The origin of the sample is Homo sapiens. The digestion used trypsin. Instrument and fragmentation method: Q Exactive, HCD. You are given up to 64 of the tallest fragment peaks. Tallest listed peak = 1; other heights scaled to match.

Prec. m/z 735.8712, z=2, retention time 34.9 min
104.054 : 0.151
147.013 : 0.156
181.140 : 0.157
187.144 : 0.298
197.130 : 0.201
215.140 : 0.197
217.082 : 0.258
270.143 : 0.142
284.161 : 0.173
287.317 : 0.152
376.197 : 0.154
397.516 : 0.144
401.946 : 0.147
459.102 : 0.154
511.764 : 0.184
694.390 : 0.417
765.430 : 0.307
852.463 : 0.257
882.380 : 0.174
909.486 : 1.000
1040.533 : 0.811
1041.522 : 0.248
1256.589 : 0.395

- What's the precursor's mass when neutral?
  Subtract 1.00728 from the m/z and multiply the result by 2: 1469.728 Da.

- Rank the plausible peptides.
  ITSEMGSASQANIR[+6.0201]
Match probability: 0.99

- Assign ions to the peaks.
  104.054 imm. M, 181.140 y1, 187.144 a2, 197.130 b2-H2O, 215.140 b2, 217.082 internal SE, 284.161 b3-H2O, 511.764 y10-H2O(2+), 694.390 y6, 765.430 y7, 852.463 y8, 909.486 y9, 1040.533 y10, 1256.589 y12

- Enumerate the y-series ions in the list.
  y1, y6, y7, y8, y9, y10 and y12.

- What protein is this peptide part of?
  HEAT repeat-containing protein 1 (HEATR1, Q9H583), residues 1792 to 1805.